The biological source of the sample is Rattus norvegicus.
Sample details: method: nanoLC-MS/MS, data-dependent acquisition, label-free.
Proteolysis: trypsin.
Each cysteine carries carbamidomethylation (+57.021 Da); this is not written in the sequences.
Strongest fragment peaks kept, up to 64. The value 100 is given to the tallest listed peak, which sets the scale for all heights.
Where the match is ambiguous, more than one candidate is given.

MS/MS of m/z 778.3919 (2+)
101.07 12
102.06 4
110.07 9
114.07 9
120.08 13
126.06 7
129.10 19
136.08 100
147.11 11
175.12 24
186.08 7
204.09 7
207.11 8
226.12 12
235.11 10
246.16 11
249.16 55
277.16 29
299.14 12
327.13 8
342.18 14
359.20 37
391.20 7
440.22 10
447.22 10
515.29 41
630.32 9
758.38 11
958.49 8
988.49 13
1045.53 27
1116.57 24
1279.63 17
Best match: IYYASSLQDGVPSR, 0.99
Chemical formula: C69H106N18O23 | Calculated mass: 1554.7678 Da | Error: +0.9 ppm | Bonds covered: 9 of 13 | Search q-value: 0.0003 | Termini: one end was not made by the enzyme | Residues whose order the peaks leave open: I1-Y2, S6-L7, G10-V11, P12-S13
Fragment assignments: y1 at 175.12; y3 at 359.20; y5 at 515.29; y6 at 630.32; y7 at 758.38; y9 at 958.49; y10 at 1045.53; y11 at 1116.57; y12 at 1279.63; b2 at 277.16; b3 at 440.22; y3-NH3 at 342.18; a2 at 249.16; internal-YA-CO at 207.11; internal-YA at 235.11; internal-YY-CO at 299.14; internal-YY at 327.13; imm. Q at 101.07; imm. Y at 136.08